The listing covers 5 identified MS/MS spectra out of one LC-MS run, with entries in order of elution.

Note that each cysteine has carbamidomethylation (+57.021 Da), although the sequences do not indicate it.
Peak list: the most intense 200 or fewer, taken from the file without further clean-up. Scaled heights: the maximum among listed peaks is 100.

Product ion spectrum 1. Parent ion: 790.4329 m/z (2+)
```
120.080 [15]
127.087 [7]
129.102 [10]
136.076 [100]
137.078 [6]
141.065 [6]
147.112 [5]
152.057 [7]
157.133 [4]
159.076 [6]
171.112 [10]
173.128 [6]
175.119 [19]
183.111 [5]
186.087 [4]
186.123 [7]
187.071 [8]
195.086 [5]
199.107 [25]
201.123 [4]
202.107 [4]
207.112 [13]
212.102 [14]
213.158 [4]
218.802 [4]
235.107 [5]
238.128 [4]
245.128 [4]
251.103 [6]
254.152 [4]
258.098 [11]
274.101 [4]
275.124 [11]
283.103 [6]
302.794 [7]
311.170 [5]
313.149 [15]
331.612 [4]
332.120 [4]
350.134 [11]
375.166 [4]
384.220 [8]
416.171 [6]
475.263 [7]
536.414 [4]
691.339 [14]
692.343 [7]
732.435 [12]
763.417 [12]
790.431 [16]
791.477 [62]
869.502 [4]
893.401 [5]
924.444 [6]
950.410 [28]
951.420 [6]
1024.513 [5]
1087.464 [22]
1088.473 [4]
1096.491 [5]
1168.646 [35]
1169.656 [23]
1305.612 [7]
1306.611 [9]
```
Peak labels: y10 at 1168.646, b2 at 199.107, y10 13C at 1169.656, y1 at 175.119, precursor²⁺ at 790.431, imm F at 120.080, b3 at 313.149, y6 at 732.435, a2 at 171.112, internal PNV at 311.170, y7 at 869.502
ID: TPNVPTTHPFIVTR (90%)
Precursor error: -0.4 ppm

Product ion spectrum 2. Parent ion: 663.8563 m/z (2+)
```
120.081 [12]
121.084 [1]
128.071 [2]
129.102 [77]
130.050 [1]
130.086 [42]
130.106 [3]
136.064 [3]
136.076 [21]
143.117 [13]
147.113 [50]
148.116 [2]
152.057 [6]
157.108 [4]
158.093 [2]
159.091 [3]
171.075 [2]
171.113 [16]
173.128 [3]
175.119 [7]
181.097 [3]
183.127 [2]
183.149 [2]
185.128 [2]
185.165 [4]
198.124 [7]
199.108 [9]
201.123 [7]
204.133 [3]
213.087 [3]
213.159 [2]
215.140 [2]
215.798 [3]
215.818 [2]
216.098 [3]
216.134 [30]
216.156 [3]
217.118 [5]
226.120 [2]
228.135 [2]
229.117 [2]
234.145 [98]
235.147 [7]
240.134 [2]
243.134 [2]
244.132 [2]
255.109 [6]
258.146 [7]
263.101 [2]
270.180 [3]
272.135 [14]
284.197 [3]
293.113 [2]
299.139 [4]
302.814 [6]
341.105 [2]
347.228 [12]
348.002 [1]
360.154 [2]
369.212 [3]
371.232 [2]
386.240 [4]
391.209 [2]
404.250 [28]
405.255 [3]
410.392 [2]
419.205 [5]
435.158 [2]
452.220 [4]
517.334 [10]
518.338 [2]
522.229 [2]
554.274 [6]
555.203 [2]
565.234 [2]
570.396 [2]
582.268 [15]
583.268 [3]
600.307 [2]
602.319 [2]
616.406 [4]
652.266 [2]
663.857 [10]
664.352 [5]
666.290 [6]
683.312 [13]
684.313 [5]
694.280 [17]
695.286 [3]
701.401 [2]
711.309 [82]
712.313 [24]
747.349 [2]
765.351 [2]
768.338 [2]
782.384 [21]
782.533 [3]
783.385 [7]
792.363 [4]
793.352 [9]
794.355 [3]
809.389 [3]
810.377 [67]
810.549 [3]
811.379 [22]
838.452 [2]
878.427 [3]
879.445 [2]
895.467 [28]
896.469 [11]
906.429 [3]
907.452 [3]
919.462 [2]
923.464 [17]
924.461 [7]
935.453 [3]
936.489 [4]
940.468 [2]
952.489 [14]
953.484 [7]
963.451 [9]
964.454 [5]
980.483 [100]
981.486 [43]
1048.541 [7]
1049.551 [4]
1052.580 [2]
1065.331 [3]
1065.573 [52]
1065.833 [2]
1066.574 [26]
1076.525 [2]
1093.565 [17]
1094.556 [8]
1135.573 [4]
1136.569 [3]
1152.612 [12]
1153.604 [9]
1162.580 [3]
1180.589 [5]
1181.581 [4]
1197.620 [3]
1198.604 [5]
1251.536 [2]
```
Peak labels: b8 at 980.483, y2 at 234.145, b5 at 711.309, y1-H2O at 129.102, b6 at 810.377, a9 at 1065.573, y1 at 147.113, b8 13C at 981.486, y1-NH3 at 130.086, y2-H2O at 216.134, a7 at 895.467, y4 at 404.250, a9 13C at 1066.574, b5 13C at 712.313, b6 13C at 811.379, a6 at 782.384, imm Y at 136.076, b9 at 1093.565, b5-NH3 at 694.280, b7 at 923.464, internal LG at 171.113, b4 at 582.268, b2 at 272.135, a8 at 952.489, a5 at 683.312, internal LG-CO at 143.117, y3 at 347.228, imm F at 120.081, a7 13C at 896.469, y5 at 517.334, precursor²⁺ at 663.857, b8-NH3 at 963.451, b6-NH3 at 793.352, a6 13C at 783.385, internal GLS at 258.146, y2 13C at 235.147, internal LS at 201.123, b7 13C at 924.461, b2-NH3 at 255.109, a4 at 554.274, b3 at 419.205, b10 at 1180.589, precursor²⁺ 13C at 664.352, y2-NH3 at 217.118, a5 13C at 684.313, b8-NH3 13C at 964.454, b6-H2O at 792.363, y4-H2O at 386.240, internal VL-CO at 185.165, y6 at 616.406, internal VLG at 270.180, b5-NH3 13C at 695.286, internal LGL at 284.197, b6-NH3 13C at 794.355, b10-H2O at 1162.580, internal LS-CO at 173.128, y4 13C at 405.255, y1-H2O 13C at 130.106, b7-NH3 at 906.429, b4 13C at 583.268, b4-NH3 at 565.234, internal EV at 229.117, y1 13C at 148.116, internal VL at 213.159, internal YE at 293.113, y5 13C at 518.338, a3 at 391.209, internal DF at 263.101, internal GLS-H2O at 240.134, imm F 13C at 121.084
ID: RDFYEVLGLSK (99%)
Precursor error: +0.1 ppm

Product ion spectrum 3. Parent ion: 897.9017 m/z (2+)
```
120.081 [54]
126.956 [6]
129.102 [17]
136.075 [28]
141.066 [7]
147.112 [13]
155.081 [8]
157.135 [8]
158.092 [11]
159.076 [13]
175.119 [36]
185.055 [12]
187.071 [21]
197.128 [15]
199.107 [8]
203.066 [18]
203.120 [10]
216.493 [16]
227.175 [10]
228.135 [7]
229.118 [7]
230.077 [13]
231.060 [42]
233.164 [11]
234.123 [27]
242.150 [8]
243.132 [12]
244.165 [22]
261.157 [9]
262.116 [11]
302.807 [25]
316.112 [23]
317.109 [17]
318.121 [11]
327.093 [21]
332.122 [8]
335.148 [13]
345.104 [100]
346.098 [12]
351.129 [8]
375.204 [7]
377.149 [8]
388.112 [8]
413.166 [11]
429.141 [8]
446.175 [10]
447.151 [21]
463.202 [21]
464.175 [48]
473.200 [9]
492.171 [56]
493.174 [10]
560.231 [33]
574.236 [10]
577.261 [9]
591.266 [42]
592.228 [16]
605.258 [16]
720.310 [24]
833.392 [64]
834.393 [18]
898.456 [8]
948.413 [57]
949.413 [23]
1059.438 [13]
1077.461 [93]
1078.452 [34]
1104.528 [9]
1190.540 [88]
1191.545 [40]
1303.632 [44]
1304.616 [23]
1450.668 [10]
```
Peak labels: b3 at 345.104, y8 at 1077.461, y9 at 1190.540, y6 at 833.392, y7 at 948.413, b4 at 492.171, imm F at 120.081, a4 at 464.175, y10 at 1303.632, b2 at 231.060, y4 at 591.266, y9 13C at 1191.545, y1 at 175.119, internal NF-CO at 234.123, y5 at 720.310, y7 13C at 949.413, y3 at 463.202, b3-H2O at 327.093, a2 at 203.066, y6 13C at 834.393, a3 at 317.109, b5 at 605.258, y2 at 335.148, internal DN at 230.077, y8-H2O at 1059.438, internal IE at 243.132, y1-NH3 at 158.092, internal FL-CO at 233.164, internal NF at 262.116, y2-NH3 at 318.121, internal LI at 227.175, b4 13C at 493.174, y4-NH3 at 574.236, y3-NH3 at 446.175, internal FL at 261.157, a5 at 577.261, internal NFL at 375.204, internal DL at 229.118
ID: DDNFLIEDLEQQCR (99%)
Precursor error: -0.1 ppm

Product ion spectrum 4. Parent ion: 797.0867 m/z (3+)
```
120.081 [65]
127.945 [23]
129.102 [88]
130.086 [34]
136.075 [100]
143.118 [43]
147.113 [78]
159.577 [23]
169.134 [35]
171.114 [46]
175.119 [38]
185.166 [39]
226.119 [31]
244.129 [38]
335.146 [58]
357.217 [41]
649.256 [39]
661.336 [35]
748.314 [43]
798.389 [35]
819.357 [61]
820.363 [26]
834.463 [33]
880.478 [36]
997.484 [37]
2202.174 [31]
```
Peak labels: y1-H2O at 129.102, y1 at 147.113, b3 at 357.217, b2 at 244.129, y8 at 997.484, y5 at 661.336, y1-NH3 at 130.086, b2-H2O at 226.119
ID: KDLPVNEIEQLLAQHNDWVK (90%)
Precursor error: -2.3 ppm

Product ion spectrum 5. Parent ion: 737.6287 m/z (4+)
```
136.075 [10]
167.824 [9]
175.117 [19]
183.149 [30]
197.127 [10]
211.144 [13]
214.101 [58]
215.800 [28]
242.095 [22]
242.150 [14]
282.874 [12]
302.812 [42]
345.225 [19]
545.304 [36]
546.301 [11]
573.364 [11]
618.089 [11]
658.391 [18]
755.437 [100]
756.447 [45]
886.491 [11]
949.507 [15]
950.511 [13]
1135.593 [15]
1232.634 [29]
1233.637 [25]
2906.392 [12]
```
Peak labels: y7 at 755.437, y7 13C at 756.447, y5 at 545.304, internal PI-CO at 183.149, y1 at 175.117, y3 at 345.225, y6 at 658.391, b3 at 242.150, internal PI at 211.144, b12²⁺ at 546.301, y8 at 886.491
ID: GALDIALAHTGADFHCIGQIMPIAEGIR (90%)
Precursor error: +0.4 ppm

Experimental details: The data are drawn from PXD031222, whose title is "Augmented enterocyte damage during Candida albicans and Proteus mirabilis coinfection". Organisms in this study: Candida albicans and Proteus mirabilis HI4320. Conditions of this sample: strain: HI4320; medium: KBM cell culture medium; treatment: none (unconditioned medium); time: 5 h. The protease here was trypsin. The instrument used was Q Exactive HF.